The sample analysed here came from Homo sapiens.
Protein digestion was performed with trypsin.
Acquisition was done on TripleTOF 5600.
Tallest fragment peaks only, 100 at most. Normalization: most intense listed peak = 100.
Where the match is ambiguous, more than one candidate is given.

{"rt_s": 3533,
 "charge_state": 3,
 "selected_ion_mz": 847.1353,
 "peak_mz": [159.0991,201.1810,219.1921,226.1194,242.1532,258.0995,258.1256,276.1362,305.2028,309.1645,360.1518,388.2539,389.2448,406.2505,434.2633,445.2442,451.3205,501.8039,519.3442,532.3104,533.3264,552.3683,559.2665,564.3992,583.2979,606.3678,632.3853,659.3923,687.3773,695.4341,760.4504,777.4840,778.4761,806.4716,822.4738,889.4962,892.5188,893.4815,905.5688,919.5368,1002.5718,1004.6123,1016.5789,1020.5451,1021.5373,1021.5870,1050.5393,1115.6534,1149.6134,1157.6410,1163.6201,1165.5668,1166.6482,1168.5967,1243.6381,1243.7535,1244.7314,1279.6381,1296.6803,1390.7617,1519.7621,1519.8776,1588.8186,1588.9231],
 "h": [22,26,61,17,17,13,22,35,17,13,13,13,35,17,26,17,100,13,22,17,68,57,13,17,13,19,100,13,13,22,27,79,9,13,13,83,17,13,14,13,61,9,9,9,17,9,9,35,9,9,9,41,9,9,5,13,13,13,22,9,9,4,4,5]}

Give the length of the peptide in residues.
Peptide length = 16 residues.

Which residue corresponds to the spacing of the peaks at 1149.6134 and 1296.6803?
A residue mass of 147.0684, that of phenylalanine (F), matches the observed gap of 147.0669.

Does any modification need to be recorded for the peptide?
Yes. To report: an iTRAQ 8-plex tag on the N-terminus and an iTRAQ 8-plex tag on K16.

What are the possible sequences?
[iTRAQ8plex]-EVVQEILQFQEDPQTK[iTRAQ8plex]
Assignment confidence: firm
Close rivals: -

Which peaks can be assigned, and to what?
y_1 at 451.3205 | b_3 at 632.3853 | b_5 at 889.4962 | y_4 at 777.4840 | b_2 at 533.3264 | b_6 at 1002.5718 | y_2 at 552.3683 | int(QF) at 276.1362 | y_4(2+) at 389.2448 | b_7 at 1115.6534 | b_4 at 760.4504 | b_1 at 434.2633 | y_8 at 1296.6803 | y_6 at 1021.5373 | int(PQ) at 226.1194 | int(LQ) at 242.1532 | y_5 at 892.5188 | y_8-NH3 at 1279.6381 | y_7 at 1149.6134 | b_9 at 1390.7617

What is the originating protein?
Periplakin (PPL, O60437), residues 1290 to 1305.